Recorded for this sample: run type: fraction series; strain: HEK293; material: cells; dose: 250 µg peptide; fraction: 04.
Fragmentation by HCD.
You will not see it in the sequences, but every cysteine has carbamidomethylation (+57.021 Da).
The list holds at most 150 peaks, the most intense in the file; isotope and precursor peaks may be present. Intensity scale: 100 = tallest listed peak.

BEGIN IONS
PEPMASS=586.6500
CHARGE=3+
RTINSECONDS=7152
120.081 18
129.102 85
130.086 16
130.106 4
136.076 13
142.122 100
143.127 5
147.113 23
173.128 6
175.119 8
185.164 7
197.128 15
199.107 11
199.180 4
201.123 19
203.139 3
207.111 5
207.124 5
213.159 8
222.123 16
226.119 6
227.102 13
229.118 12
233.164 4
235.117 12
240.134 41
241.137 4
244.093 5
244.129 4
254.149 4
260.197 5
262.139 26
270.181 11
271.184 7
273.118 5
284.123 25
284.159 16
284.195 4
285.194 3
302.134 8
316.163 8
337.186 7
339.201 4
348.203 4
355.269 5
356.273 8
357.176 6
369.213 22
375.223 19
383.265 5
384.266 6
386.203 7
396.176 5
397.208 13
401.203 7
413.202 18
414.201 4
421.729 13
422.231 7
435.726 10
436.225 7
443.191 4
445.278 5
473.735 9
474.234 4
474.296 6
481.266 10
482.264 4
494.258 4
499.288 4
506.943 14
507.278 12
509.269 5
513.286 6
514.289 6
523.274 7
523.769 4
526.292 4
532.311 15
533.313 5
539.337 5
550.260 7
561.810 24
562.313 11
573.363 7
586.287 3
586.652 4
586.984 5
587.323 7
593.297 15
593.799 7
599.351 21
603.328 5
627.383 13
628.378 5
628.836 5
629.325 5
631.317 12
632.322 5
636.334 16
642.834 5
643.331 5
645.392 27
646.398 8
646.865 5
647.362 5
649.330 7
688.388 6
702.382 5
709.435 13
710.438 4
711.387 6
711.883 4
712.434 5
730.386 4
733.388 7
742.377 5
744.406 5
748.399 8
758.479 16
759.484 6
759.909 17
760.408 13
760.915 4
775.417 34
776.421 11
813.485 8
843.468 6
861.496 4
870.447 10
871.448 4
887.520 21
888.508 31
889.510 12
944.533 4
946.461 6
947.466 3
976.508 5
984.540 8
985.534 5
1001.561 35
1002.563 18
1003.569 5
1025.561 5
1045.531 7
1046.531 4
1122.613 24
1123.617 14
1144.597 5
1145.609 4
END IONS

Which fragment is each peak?
147.113: y1 +K
262.139: y2 +D
375.223: y3 +L
474.296: y4 +V
573.363: y5 +V
688.388: y6 +D
775.417: y7 +S
888.508: y8 +I
1025.561: y9 +H
513.286: y9++
1122.613: y10 +P
561.810: y10++
646.865: y12++ +GL
711.387: y13++ +E
759.909: y14++ +P
506.943: y14+++
240.134: b2 +[Gln->pyro-Glu]-QK
337.186: b3 +P
636.334: b6 +EGL
733.388: b7 +P
870.447: b8 +H
435.726: b8++
593.297: b11++ +ISD
642.834: b12++ +V
129.102: y1-H2O
130.086: y1-NH3
244.129: y2-H2O
702.382: y13-H2O++
222.123: b2-H2O
586.652: prec+++
284.123: int PEG
302.134: int SDV
348.203: int LPH
397.208: int PEGL
401.203: int SDVV
494.258: int PEGLP
550.260: int PHISD
631.317: int PEGLPH
649.330: int PHISDV
130.106: y1-H2O M+1
241.137: b2 M+1
436.225: b8++ M+1
507.278: y14+++ M+1
562.313: y10++ M+1
586.984: prec+++ M+1
587.323: prec+++ M+2
593.799: b11++ M+1
632.322: int PEGLPH M+1
643.331: b12++ M+1
647.362: y12++ M+1
711.883: y13++ M+1
760.408: y14++ M+1
760.915: y14++ M+2
776.421: y7 M+1
871.448: b8 M+1
889.510: y8 M+1
1123.617: y10 M+1

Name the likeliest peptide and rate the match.
[Gln->pyro-Glu]-QKPEGLPHISDVVLDK
ID confidence: 99%
Alternatives: none